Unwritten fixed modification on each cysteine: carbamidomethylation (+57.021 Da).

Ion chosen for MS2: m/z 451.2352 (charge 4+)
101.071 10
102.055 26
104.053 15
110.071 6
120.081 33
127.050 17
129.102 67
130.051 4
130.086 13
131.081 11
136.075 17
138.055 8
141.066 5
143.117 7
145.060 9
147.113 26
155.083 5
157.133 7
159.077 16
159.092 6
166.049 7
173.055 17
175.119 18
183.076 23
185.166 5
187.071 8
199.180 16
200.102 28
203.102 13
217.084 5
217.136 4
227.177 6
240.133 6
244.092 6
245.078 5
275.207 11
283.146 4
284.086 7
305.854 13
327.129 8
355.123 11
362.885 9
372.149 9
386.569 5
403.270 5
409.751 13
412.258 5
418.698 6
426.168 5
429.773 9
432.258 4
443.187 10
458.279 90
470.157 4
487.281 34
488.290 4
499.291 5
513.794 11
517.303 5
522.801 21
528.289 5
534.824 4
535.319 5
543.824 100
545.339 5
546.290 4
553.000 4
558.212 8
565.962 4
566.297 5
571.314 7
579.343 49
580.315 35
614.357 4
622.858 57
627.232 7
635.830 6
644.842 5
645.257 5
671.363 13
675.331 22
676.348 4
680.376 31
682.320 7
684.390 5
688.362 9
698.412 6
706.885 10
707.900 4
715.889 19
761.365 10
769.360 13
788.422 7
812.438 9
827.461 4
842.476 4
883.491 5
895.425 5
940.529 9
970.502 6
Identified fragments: 543.824 y8++ | 129.102 y1-H2O+ | 622.858 y10++ | 579.343 y9++ | 487.281 y7++ | 680.376 y11++ | 200.102 b2+ | 147.113 y1+ | 183.076 b2-NH3+ | 715.889 y12++ | 671.363 y11-H2O++ | 130.086 y1-NH3+ | 355.123 b4-NH3+ | 275.207 y2+ | 443.187 b5+ | 101.071 imm(Q) | 706.885 y12-H2O++ | 429.773 y6++ | 362.885 y8+++ | 372.149 b4+ | 558.212 b6+ | 627.232 b7-H2O+ | 244.092 int GDA | 159.092 imm(W) | 403.270 y3+ | 535.319 y8-NH3++ | 426.168 b5-NH3+ | 645.257 b7+ | 386.569 y9+++ | 614.357 y10-NH3++ | 534.824 y8-H2O++
What it could be:
1. AQGDADSALDRLWQKK [99%]
Mods: none
Formula: C77H124N24O26
Theoretical neutral mass: 1800.9119 Da
Matched intensity: 46%
Bond coverage: 11 of 15
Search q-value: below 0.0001
Order taken from the database: A1-Q2, G3-D4, R11-W13

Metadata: Conditions of this sample: material: tempeh; extract: SDS lysate, S-Trap tryptic peptides. Enzymatic digestion was performed using trypsin. Instrument used: Orbitrap Exploris 480. Fragmentation used: HCD.